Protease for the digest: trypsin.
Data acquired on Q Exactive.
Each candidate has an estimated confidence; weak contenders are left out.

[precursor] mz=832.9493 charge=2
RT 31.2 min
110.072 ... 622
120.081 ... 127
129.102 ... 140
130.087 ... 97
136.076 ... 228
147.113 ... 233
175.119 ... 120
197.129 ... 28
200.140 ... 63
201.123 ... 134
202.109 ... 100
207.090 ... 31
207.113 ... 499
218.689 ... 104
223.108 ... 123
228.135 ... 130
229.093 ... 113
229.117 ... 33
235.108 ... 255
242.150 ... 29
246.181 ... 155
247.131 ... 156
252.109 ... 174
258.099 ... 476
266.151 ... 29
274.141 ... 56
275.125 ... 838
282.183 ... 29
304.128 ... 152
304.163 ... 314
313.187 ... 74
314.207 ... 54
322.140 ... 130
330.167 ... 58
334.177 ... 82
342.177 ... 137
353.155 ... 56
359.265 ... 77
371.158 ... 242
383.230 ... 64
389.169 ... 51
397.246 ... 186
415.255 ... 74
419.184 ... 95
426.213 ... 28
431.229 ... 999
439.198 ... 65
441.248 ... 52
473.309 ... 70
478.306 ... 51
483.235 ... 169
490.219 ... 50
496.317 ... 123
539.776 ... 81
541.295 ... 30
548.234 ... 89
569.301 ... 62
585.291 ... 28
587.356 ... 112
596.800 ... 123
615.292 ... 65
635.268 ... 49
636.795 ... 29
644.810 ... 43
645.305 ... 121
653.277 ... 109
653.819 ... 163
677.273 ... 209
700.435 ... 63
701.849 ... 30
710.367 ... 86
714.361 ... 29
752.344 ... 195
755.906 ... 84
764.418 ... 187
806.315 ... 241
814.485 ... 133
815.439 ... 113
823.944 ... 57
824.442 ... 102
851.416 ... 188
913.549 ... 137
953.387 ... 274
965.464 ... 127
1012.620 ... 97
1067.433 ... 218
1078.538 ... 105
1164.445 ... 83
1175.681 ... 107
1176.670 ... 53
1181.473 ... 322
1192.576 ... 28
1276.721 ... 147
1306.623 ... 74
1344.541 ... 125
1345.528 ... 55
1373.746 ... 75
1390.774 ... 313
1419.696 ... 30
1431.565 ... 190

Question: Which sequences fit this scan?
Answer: HHNTYVVNLNNLVK (0.99)

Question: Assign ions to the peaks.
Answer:
* 275.125 = b2
* 110.072 = H immonium
* 1390.774 = y12
* 371.158 = b3-H2O
* 147.113 = y1
* 136.076 = Y immonium
* 752.344 = b6
* 851.416 = b7
* 764.418 = y13^2
* 252.109 = internal HN
* 483.235 = b8^2
* 653.819 = b11^2
* 247.131 = a2
* 246.181 = y2
* 1276.721 = y11
* 129.102 = y1-H2O
* 342.177 = internal NLN
* 913.549 = y8
* 814.485 = y7
* 228.135 = internal NL
* 965.464 = b8
* 596.800 = b10^2
* 645.305 = b11-NH3^2
* 229.093 = internal NN
* 587.356 = y5
* 653.277 = b5
* 1175.681 = y10
* 1078.538 = b9
* 824.442 = prec-NH3^2
* 130.087 = y1-NH3
* 1012.620 = y9
* 710.367 = b12^2
* 755.906 = y13-NH3^2
* 539.776 = b9^2
* 359.265 = y3
* 1373.746 = y12-NH3
* 1306.623 = b11
* 313.187 = internal VVN
* 473.309 = y4
* 200.140 = internal NL-CO
* 700.435 = y6
* 823.944 = prec-H2O^2
* 353.155 = internal HNT
* 441.248 = internal VNLN
* 389.169 = b3
* 490.219 = b4
* 635.268 = b5-H2O
* 644.810 = b11-H2O^2
* 1419.696 = b12
* 701.849 = b12-NH3^2
* 426.213 = b7^2
* 1192.576 = b10

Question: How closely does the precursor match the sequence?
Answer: With a calculated m/z of 832.9470, the error comes to +2.8 ppm.

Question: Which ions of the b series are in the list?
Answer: b2, b3, b4, b5, b6, b7, b8, b9, b10, b11 and b12.

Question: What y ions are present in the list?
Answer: y1, y2, y3, y4, y5, y6, y7, y8, y9, y10, y11, y12 and y13.